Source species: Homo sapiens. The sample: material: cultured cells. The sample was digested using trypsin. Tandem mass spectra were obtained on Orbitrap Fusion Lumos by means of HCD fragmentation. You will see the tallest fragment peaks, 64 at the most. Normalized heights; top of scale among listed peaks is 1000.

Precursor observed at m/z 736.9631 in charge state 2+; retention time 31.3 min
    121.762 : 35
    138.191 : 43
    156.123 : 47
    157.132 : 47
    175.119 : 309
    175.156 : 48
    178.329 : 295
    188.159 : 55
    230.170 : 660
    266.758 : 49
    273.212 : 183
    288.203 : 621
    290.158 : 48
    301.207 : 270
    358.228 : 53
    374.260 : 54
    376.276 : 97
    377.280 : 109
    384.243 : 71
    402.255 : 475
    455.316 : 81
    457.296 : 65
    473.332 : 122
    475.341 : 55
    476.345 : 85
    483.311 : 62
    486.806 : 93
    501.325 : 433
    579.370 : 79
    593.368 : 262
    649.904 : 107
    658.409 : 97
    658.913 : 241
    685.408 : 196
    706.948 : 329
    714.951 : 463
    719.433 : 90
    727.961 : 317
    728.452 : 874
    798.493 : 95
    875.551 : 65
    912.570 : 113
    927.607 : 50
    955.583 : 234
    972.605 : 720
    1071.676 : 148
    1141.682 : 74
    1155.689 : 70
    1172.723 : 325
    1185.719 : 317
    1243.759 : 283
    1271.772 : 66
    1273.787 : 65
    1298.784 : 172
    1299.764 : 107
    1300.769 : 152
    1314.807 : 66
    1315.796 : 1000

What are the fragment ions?
175.12 (y1+), 288.20 (y2+), 875.55 (y5+), 972.61 (y6+), 486.81 (y6++), 1071.68 (y7+), 1172.72 (y8+), 301.21 (b1+), 402.26 (b2+), 501.33 (b3+), 1185.72 (b7+), 593.37 (b7++), 649.90 (b8++), 955.58 (y6-NH3+), 1155.69 (y8-NH3+), 384.24 (b2-H2O+), 483.31 (b3-H2O+), 273.21 (a1+), 374.26 (a2+), 473.33 (a3+), 727.96 (prec-H2O++), 728.45 (prec-NH3++), 455.32 (int. PK[TMT6plex]), 685.41 (int. PK[TMT6plex]TE), 798.49 (int. PK[TMT6plex]TEI), 230.17 (tag ion)

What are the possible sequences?
* [TMT6plex]-ATVPK[TMT6plex]TEIR (prob. 0.99)

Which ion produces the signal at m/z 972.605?
The peak at m/z 972.605 is assigned to y6+, which represents the last 6 residues (PKTEIR), charge 1+.

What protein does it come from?
Small ribosomal subunit protein eS24 (RPS24, P62847), residues 33 to 41.